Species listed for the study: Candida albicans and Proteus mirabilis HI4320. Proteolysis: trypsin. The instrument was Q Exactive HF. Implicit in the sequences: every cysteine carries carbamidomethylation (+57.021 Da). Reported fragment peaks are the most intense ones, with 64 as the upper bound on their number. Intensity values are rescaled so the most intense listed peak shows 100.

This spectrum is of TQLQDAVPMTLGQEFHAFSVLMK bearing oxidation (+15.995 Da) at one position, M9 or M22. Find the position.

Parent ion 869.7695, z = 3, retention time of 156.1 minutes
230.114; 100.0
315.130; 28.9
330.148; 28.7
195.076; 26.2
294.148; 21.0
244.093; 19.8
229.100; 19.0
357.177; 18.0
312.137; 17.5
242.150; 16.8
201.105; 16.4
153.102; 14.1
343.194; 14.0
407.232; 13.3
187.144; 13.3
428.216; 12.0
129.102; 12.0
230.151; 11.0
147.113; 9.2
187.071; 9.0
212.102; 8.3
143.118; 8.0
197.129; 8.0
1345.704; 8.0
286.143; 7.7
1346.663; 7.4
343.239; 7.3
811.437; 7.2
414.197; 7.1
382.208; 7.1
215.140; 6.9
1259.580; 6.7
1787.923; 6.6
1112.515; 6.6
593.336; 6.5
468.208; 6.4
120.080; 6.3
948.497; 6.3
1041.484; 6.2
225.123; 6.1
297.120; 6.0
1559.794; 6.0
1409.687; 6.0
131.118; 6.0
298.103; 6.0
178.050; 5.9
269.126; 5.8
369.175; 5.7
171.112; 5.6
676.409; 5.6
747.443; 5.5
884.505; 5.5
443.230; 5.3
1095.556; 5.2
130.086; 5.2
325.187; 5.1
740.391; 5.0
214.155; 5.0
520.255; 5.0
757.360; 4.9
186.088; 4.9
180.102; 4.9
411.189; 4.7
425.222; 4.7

Site = M22; peptide = TQLQDAVPMTLGQEFHAFSVLM(+15.99)K. It is M22, and not M9, that fits y_2 at 294.148, y_3 at 407.232 and y_7 at 811.437.

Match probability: 0.99
Fragment annotation: 147.113 [y_1], 294.148 [y_2], 407.232 [y_3], 593.336 [y_5], 811.437 [y_7], 948.497 [y_8], 1095.556 [y_9], 1409.687 [y_12], 230.114 [b_2], 343.194 [b_3], 129.102 [y_1-H2O], 130.086 [y_1-NH3], 230.151 [y_2-CH4SO], 747.443 [y_7-CH4SO], 1787.923 [y_16-CH4SO], 212.102 [b_2-H2O], 325.187 [b_3-H2O], 312.137 [int PMT-H2O], 315.130 [int QDA], 330.148 [int PMT], 357.177 [int LQD], 414.197 [int QDAV], 428.216 [int LQDA], 443.230 [int PMTL], 120.080 [imm. F]